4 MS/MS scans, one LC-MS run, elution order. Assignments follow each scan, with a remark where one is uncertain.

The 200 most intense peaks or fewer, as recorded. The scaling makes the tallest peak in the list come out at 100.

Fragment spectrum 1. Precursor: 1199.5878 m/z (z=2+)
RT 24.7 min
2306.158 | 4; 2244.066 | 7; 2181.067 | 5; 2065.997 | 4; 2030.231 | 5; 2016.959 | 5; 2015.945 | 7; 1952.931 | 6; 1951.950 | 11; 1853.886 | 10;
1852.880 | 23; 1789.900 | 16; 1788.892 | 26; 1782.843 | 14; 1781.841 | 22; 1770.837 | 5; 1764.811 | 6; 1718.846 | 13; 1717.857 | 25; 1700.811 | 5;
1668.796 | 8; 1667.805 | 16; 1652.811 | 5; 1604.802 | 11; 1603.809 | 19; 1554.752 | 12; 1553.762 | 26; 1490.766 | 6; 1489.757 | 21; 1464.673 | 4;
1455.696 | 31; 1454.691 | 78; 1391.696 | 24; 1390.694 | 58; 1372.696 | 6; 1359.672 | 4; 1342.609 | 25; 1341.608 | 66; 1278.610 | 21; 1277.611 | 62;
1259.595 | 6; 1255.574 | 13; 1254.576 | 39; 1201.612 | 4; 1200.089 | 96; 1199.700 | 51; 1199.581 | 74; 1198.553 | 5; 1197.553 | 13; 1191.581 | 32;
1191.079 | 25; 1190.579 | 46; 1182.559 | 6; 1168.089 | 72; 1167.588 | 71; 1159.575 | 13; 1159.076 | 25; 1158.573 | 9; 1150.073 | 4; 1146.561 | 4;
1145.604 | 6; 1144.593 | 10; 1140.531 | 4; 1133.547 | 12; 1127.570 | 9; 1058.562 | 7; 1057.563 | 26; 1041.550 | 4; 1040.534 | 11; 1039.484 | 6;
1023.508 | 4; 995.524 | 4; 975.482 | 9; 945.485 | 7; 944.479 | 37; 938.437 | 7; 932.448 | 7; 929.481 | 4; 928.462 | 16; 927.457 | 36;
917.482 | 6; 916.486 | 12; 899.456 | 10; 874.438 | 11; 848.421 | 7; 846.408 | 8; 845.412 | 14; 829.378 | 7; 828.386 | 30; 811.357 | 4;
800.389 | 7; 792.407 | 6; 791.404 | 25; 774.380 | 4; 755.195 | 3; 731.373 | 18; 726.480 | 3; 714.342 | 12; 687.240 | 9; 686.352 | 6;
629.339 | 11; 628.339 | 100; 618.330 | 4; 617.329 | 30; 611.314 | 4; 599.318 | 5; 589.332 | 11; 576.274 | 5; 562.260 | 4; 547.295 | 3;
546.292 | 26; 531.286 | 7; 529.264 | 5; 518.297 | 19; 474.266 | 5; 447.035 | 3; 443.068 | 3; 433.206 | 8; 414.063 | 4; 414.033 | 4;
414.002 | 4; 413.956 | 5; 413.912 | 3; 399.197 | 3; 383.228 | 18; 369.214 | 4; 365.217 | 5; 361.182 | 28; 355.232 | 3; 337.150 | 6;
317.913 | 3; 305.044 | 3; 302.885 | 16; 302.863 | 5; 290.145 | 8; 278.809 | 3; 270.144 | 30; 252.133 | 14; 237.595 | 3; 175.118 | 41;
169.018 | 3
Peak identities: 175.118 (y1), 252.133 (b2-H2O), 270.144 (b2), 290.145 (y2), 355.232 (a3), 361.182 (y3), 365.217 (b3-H2O), 383.228 (b3), 399.197 (ANNV internal), 474.266 (y4), 518.297 (a4), 529.264 (b4-NH3), 531.286 (y5), 546.292 (b4), 547.295 (b4 M+1), 589.332 (a5), 599.318 (b5-H2O), 611.314 (y6-NH3), 617.329 (b5), 618.330 (b5 M+1), 628.339 (y6), 629.339 (y6 M+1), 714.342 (b6-NH3), 731.373 (b6), 774.380 (y7-NH3), 791.404 (y7), 792.407 (y7 M+1), 828.386 (b7-NH3), 845.412 (b7), 874.438 (y8-CH4SO), 916.486 (a8), 917.482 (a8 M+1), 927.457 (b8-NH3), 928.462 (b8-NH3 M+1), 938.437 (y8), 944.479 (b8), 945.485 (b8 M+1), 975.482 (y9-CH4SO), 1039.484 (y9), 1040.534 (b9-NH3), 1057.563 (b9), 1058.562 (b9 M+1), 1127.570 (b10-NH3), 1140.531 (y10), 1144.593 (b10), 1145.604 (b10 M+1), 1167.588 (prec-CH4SO²⁺), 1168.089 (prec-CH4SO²⁺ M+1), 1190.579 (prec-H2O²⁺), 1191.079 (prec-H2O²⁺ M+1), 1191.581 (prec-H2O²⁺ M+2), 1197.553 (y11), 1198.553 (y11 M+1), 1199.581 (prec²⁺), 1200.089 (prec²⁺ M+1), 1201.612 (b11), 1254.576 (y12), 1255.574 (y12 M+1), 1277.611 (y13-CH4SO), 1278.610 (y13-CH4SO M+1), 1341.608 (y13), 1342.609 (y13 M+1), 1390.694 (y14-CH4SO), 1391.696 (y14-CH4SO M+1), 1454.691 (y14), 1455.696 (y14 M+1), 1489.757 (y15-CH4SO), 1490.766 (y15-CH4SO M+1), 1553.762 (y15), 1554.752 (y15 M+1), 1603.809 (y16-CH4SO), 1604.802 (y16-CH4SO M+1), 1667.805 (y16), 1668.796 (y16 M+1), 1764.811 (y17-NH3), 1770.837 (b16), 1781.841 (y17), 1782.843 (y17 M+1), 1788.892 (y18-CH4SO), 1789.900 (y18-CH4SO M+1), 1852.880 (y18), 1853.886 (y18 M+1), 1951.950 (y19-CH4SO), 2015.945 (y19), 2016.959 (y19 M+1), 2244.066 (y21)
Putative peptide: [+26.0157]-KDLYANNVLSGGTTM[+15.9949]YPGIADR
Probability correct: 0.90
Share of listed intensity explained: 83%
Precursor neutral mass: 2397.161 Da

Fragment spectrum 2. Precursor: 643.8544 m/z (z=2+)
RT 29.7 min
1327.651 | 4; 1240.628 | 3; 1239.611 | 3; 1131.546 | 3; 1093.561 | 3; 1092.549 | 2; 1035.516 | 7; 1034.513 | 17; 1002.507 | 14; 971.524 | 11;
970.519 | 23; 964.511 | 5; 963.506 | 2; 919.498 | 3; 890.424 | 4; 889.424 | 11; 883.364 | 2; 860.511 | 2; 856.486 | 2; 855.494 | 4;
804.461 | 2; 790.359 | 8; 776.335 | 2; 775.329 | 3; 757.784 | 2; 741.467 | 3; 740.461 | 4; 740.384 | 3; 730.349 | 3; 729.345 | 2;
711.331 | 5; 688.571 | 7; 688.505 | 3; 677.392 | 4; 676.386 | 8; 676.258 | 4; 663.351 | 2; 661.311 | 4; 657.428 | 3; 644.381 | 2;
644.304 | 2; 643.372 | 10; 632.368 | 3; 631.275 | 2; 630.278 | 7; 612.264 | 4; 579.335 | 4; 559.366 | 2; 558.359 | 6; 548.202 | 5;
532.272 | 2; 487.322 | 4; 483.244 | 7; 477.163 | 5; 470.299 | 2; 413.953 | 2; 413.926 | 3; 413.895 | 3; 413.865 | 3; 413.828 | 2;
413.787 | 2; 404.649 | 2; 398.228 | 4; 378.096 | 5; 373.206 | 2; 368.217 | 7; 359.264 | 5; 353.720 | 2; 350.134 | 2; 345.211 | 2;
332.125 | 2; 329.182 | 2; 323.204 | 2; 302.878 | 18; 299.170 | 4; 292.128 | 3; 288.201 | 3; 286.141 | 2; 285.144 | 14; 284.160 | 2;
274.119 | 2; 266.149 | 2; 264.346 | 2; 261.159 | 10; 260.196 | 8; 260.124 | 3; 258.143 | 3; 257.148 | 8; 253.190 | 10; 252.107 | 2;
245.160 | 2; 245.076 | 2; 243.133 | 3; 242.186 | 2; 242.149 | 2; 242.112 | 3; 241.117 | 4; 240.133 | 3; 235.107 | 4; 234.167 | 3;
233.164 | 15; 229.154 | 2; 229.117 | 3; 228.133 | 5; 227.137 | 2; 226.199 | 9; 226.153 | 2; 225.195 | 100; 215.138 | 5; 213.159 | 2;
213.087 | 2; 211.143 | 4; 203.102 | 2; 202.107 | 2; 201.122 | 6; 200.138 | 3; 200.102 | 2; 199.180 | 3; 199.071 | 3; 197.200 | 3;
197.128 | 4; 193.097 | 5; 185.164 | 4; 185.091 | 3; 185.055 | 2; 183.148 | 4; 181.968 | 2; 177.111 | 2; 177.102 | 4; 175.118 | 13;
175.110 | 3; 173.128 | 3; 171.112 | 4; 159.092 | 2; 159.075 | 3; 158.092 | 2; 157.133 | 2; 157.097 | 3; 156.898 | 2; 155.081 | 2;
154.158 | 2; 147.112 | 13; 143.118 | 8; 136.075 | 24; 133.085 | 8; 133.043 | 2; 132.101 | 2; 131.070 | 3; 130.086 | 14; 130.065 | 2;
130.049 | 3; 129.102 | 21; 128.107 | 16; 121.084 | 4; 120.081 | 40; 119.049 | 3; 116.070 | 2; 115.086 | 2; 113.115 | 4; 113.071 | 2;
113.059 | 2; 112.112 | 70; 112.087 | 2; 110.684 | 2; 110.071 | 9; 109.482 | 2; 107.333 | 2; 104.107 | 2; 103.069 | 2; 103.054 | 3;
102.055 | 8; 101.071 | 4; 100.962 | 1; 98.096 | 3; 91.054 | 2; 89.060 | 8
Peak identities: 101.071 (imm. Q), 112.112 (a1), 113.115 (a1 M+1), 129.102 (y1-H2O), 130.086 (y1-NH3), 147.112 (y1), 225.195 (a2), 226.199 (a2 M+1), 242.186 (y2-H2O), 253.190 (b2), 260.196 (y2), 299.170 (VAQ internal), 359.264 (y3), 368.217 (b3), 378.096 (DDM[+15.9949] internal), 470.299 (y4-NH3), 477.163 (DDM[+15.9949]V internal), 483.244 (b4), 487.322 (y4), 558.359 (y5), 559.366 (y5 M+1), 612.264 (b5-H2O), 630.278 (b5), 657.428 (y6), 711.331 (b6-H2O), 729.345 (b6), 740.461 (y7-CH4SO), 741.467 (y7-CH4SO M+1), 804.461 (y7), 855.494 (y8-CH4SO), 963.506 (b9-CH4SO), 970.519 (y9-CH4SO), 971.524 (y9-CH4SO M+1), 1034.513 (y9), 1035.516 (y9 M+1)
Putative peptide: [+26.0157]-LIDDM[+15.9949]VAQVLK
Probability correct: 0.90
Share of listed intensity explained: 40%
Precursor neutral mass: 1285.694 Da

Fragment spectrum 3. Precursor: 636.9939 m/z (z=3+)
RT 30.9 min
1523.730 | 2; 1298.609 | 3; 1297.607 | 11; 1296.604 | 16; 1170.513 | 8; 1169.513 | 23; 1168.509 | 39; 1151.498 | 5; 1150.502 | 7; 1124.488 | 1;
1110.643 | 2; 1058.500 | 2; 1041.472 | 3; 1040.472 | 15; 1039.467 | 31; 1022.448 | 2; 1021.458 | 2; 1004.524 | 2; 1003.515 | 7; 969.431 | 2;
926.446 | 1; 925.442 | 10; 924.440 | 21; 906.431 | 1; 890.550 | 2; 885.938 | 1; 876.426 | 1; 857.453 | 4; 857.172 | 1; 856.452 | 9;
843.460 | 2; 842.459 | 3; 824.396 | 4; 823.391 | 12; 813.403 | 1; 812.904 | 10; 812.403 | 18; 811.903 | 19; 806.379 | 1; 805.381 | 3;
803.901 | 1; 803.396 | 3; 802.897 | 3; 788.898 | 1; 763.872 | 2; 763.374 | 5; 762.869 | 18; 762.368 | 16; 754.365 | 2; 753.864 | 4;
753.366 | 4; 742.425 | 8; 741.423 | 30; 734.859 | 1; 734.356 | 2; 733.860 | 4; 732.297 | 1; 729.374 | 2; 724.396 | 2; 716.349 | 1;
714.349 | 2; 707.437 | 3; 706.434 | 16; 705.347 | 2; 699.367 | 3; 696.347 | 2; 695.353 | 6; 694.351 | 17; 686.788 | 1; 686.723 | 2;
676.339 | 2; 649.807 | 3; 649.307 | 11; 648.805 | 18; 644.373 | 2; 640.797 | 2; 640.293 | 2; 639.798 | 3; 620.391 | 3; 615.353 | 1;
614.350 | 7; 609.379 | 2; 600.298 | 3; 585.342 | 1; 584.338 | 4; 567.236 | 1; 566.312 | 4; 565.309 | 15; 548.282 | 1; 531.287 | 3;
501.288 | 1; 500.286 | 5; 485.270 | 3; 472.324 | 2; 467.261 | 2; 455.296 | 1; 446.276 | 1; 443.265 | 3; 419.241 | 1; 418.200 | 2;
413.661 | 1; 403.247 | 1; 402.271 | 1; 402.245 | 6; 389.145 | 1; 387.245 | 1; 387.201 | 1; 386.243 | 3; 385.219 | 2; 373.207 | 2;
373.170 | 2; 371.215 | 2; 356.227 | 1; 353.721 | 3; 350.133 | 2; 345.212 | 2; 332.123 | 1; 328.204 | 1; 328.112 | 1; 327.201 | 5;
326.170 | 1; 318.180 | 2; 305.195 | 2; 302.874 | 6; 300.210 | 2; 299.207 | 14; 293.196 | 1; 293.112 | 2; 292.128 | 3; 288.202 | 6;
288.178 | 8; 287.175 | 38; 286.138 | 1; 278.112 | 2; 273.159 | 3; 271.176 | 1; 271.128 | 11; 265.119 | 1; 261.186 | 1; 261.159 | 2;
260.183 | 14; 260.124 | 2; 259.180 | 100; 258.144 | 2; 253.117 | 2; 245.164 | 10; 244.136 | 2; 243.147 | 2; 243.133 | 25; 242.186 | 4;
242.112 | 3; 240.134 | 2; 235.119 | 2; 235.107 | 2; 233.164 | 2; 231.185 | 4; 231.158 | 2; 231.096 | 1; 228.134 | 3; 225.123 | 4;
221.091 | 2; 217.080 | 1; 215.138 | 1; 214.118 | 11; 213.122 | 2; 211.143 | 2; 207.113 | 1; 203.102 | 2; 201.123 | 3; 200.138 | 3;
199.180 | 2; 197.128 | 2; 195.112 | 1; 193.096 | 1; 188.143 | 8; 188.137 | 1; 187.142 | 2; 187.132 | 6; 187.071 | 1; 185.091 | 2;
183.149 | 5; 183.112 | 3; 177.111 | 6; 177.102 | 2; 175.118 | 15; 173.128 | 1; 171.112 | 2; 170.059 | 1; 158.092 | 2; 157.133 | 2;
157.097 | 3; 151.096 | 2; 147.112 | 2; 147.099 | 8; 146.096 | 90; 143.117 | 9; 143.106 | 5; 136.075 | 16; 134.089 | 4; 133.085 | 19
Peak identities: 136.075 (imm. Y), 143.117 (GI-CO internal), 157.097 (VG internal), 158.092 (y1-NH3), 171.112 (GI internal), 175.118 (y1), 200.138 (NL-CO internal), 203.102 (TE-CO internal), 214.118 (VGG internal), 217.080 (DT internal), 228.134 (NL internal), 231.096 (TE internal), 240.134 (KE-H2O internal), 242.186 (IK internal), 258.144 (KE internal), 259.180 (a2), 260.183 (a2 M+1), 261.186 (a2 M+2), 265.119 (EY-CO internal), 271.176 (y2-NH3), 278.112 (YN internal), 287.175 (b2), 288.178 (b2 M+1), 288.202 (y2), 293.112 (EY internal), 299.207 (GIK internal), 300.210 (GIK internal M+1), 327.201 (VGGI internal), 328.204 (VGGI internal M+1), 356.227 (GGIK internal), 373.170 (KED internal), 385.219 (y3-NH3), 386.243 (b3), 387.245 (b3 M+1), 402.245 (y3), 403.247 (y3 M+1), 443.265 (b4), 500.286 (b5), 501.288 (b5 M+1), 548.282 (y4-NH3), 565.309 (y4), 566.312 (y4 M+1), 639.798 (y10-H2O²⁺), 648.805 (y10²⁺), 649.307 (y10²⁺ M+1), 649.807 (y10²⁺ M+2), 676.339 (y5-H2O), 694.351 (y5), 695.353 (y5 M+1), 696.347 (y11-H2O²⁺), 705.347 (y11²⁺), 733.860 (y12²⁺), 734.356 (y12²⁺ M+1), 734.859 (y12²⁺ M+2), 753.366 (y13-H2O²⁺), 753.864 (y13-H2O²⁺ M+1), 754.365 (y13-H2O²⁺ M+2), 762.368 (y13²⁺), 762.869 (y13²⁺ M+1), 763.374 (y13²⁺ M+2), 763.872 (y13²⁺ M+3), 802.897 (y14-H2O²⁺), 803.396 (y14-H2O²⁺ M+1), 803.901 (y14-H2O²⁺ M+2), 805.381 (y6-H2O), 806.379 (y6-H2O M+1), 811.903 (y14²⁺), 812.403 (y14²⁺ M+1), 812.904 (y14²⁺ M+2), 813.403 (y14²⁺ M+3), 823.391 (y6), 824.396 (y6 M+1), 876.426 (y15-H2O²⁺), 906.431 (y7-H2O), 924.440 (y7), 925.442 (y7 M+1), 926.446 (y7 M+2), 1021.458 (y8-H2O), 1022.448 (y8-NH3), 1039.467 (y8), 1040.472 (y8 M+1), 1041.472 (y8 M+2), 1150.502 (y9-H2O), 1151.498 (y9-H2O M+1), 1168.509 (y9), 1169.513 (y9 M+1), 1170.513 (y9 M+2), 1296.604 (y10), 1297.607 (y10 M+1), 1298.609 (y10 M+2), 1523.730 (y13)
Putative peptide: [+26.0157]-IFVGGIKEDTEEYNLR
Probability correct: 0.85
Share of listed intensity explained: 61%
Precursor neutral mass: 1907.960 Da

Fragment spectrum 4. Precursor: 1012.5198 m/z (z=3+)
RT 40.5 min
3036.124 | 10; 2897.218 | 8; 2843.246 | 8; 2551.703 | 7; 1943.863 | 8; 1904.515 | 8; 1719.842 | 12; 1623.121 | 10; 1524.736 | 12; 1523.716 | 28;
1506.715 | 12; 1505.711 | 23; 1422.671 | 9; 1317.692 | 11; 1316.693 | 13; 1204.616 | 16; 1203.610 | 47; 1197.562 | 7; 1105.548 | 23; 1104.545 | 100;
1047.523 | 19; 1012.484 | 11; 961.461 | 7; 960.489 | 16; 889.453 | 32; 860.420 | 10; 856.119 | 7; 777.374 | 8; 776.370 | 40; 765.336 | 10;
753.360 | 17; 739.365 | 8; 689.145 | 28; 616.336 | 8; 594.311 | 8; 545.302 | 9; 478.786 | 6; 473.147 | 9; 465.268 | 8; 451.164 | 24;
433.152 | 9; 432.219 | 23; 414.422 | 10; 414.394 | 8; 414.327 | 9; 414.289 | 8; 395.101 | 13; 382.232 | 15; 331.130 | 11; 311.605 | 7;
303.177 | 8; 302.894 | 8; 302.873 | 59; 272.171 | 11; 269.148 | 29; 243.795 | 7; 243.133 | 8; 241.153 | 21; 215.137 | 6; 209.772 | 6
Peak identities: 215.137 (LT internal), 241.153 (a2), 243.133 (LE internal), 269.148 (b2), 303.177 (y2), 382.232 (b3), 432.219 (y3), 465.268 (b4-H2O), 545.302 (y4), 594.311 (b5-H2O), 616.336 (y5), 753.360 (b13-H2O²⁺), 776.370 (y6), 777.374 (y6 M+1), 860.420 (b15²⁺), 889.453 (y7), 960.489 (y8), 961.461 (b8-H2O), 1047.523 (y9), 1104.545 (y10), 1105.548 (y10 M+1), 1203.610 (y11), 1204.616 (y11 M+1), 1316.693 (y12), 1317.692 (y12 M+1), 1422.671 (b12), 1505.711 (b13-H2O), 1506.715 (b13-H2O M+1), 1523.716 (b13), 1719.842 (b15)
Putative peptide: [+26.0157]-ELLTEFGYKGEETPVIVGSALC[+57.0215]ALEQR
Probability correct: 0.75
Precursor neutral mass: 3034.538 Da

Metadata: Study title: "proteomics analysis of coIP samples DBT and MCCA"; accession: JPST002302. Sample origin: Mus musculus. Sample details: genotype: wild type; treatment: anti-MCCA antibody pull-down. Cleaved with trypsin. Note that the data were acquired on Q Exactive with HCD fragmentation.